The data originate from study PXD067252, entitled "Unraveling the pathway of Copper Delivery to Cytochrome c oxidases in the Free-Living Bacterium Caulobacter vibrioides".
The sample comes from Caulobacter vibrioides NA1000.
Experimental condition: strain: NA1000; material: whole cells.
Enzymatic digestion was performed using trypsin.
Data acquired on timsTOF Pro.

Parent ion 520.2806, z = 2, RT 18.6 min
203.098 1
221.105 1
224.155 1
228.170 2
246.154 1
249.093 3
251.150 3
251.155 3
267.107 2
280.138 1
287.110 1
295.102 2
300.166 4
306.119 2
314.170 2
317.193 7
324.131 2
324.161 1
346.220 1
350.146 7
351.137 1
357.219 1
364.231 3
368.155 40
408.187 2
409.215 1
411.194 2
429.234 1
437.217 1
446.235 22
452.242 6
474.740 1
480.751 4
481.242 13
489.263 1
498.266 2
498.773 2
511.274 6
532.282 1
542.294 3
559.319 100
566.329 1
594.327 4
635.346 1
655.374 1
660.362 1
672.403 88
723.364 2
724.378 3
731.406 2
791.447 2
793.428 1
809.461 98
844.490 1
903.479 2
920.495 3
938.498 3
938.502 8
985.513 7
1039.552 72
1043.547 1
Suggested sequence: TEHLIEAAR (99%)
Molecular formula: C44H74N14O15
Calculated mass: 1038.5458 Da
Precursor error: +0.8 ppm
Explained intensity: 87%
Assignments: 246.154: y2+ +AR, 317.193: y3+ +A, 446.235: y4+ +E, 559.319: y5+ +I, 672.403: y6+ +L, 809.461: y7+ +H, 938.502: y8+ +E, 368.155: b3+ +TEH, 481.242: b4+ +L, 594.327: b5+ +I, 723.364: b6+ +E, 300.166: y3-NH3+, 542.294: y5-NH3+, 655.374: y6-NH3+, 791.447: y7-H2O+, 920.495: y8-H2O+, 350.146: b3-H2O+, 566.329: a5+, 511.274: prec-H2O++, 1039.552: prec+, 251.150: internal HL, 267.107: internal EH, 314.170: internal IEA, 364.231: internal HLI